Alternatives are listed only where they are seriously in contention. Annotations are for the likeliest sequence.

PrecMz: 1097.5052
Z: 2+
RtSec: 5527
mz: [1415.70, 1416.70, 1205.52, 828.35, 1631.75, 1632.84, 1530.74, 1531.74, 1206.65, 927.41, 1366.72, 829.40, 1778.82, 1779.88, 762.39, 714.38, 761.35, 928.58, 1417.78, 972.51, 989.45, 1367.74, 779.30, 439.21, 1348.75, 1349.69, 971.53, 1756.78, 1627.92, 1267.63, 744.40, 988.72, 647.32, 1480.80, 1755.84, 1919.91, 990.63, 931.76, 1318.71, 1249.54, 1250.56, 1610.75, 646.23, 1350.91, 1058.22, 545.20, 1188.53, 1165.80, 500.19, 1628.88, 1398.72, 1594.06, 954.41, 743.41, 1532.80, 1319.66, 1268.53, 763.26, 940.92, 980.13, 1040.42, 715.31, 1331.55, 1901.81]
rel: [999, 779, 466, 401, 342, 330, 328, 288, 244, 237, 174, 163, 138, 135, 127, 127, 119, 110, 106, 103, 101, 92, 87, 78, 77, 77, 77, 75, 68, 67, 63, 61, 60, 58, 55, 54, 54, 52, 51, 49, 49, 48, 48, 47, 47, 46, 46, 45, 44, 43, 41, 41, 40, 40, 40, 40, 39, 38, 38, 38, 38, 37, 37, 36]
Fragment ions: y3 (439.21) | y5 (714.38) | y6 (828.35) | y7 (927.41) | y9 (1205.52) | y10 (1318.71) | y11 (1415.70) | y12 (1530.74) | y13 (1631.75) | y14 (1778.82) | b7 (779.30) | b9 (989.45) | b11 (1267.63) | b12 (1366.72) | b13 (1480.80) | b15 (1755.84) | y9-NH3 (1188.53) | y11-NH3 (1398.72) | b5-H2O (545.20) | b6-H2O (646.23) | b6-NH3 (647.32) | b7-H2O (761.35) | b7-NH3 (762.39) | b9-H2O (971.53) | b9-NH3 (972.51) | b11-H2O (1249.54) | b14-NH3 (1610.75) | b16-NH3 (1901.81) | y5 isotope (715.31) | b7-NH3 isotope (763.26) | y6 isotope (829.40) | y7 isotope (928.58) | b9 isotope (990.63) | y9 isotope (1206.65) | b11 isotope (1268.53) | y10 isotope (1319.66) | b12 isotope (1367.74) | y11 isotope (1416.70) | y12 isotope (1531.74) | y13 isotope (1632.84) | y14 isotope (1779.88)
Rank 1: AENTFTDPIDYVNFQYEK
Probability: 0.99
Chemical formula: C100H140N22O34; Theoretical neutral mass: 2192.9902 Da; Precursor error: +2.6 ppm; Intensity explained: 85%; Cleavages seen: 10 of 17; Protein's organism: Mesomycoplasma hyopneumoniae; Residues the ladder does not order: A1-T4, D10-Y11, F14-Q15, Y16-K18

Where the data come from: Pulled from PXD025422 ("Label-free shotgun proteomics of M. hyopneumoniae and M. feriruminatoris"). Species in the dataset: Mesomycoplasma hyopneumoniae 232 and Mycoplasma feriruminatoris. The sample: strain: 232; material: cells; medium: Hayflick medium without glucose with 0.5% sodium pyruvate; time: 48 h growth. Proteolytic enzyme: trypsin. Acquisition: CID on LTQ Orbitrap Velos. Fragment m/z values are accurate only to about 0.5.